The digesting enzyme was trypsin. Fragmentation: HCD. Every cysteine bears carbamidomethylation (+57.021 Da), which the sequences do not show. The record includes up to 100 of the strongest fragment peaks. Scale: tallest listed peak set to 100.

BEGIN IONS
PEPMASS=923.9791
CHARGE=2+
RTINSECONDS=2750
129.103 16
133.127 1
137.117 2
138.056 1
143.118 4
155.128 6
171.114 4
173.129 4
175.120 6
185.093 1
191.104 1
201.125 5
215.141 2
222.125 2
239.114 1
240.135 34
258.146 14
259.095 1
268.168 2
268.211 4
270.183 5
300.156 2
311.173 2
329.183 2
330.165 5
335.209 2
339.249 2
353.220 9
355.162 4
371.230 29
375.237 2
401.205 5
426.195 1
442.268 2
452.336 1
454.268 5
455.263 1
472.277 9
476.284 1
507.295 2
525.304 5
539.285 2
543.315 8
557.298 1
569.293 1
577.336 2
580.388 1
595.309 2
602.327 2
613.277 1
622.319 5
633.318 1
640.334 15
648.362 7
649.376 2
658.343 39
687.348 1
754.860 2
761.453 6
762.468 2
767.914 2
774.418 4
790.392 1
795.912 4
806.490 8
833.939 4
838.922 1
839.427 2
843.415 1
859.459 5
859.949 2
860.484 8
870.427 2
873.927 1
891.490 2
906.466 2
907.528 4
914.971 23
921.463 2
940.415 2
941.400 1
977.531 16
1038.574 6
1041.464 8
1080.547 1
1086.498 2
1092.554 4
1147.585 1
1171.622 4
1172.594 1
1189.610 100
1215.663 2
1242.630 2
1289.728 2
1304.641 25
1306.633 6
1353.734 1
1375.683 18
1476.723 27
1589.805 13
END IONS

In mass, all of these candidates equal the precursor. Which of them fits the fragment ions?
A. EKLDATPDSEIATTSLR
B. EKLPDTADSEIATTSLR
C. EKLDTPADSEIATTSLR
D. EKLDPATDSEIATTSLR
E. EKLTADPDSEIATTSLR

It's E: EKLTADPDSEIATTSLR.

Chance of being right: 0.99
What each peak is: y1 175.12; y3 375.24; y4 476.28; y5 577.34; y6 648.36; y7 761.45; y9 977.53; y10 1092.55; y11 1189.61; y11^2+ 595.31; y12 1304.64; y13 1375.68; y14 1476.72; y15 1589.81; y16^2+ 859.46; b2 258.15; b3 371.23; b4 472.28; b5 543.32; b6 658.34; b8 870.43; b10 1086.50; y11-NH3 1172.59; b2-H2O 240.14; b3-H2O 353.22; b4-H2O 454.27; b5-H2O 525.30; b6-H2O 640.33; parent-H2O^2+ 914.97; internal SL-CO 173.13; internal SL 201.13; internal LT 215.14; internal SEI 330.17; internal LTAD 401.21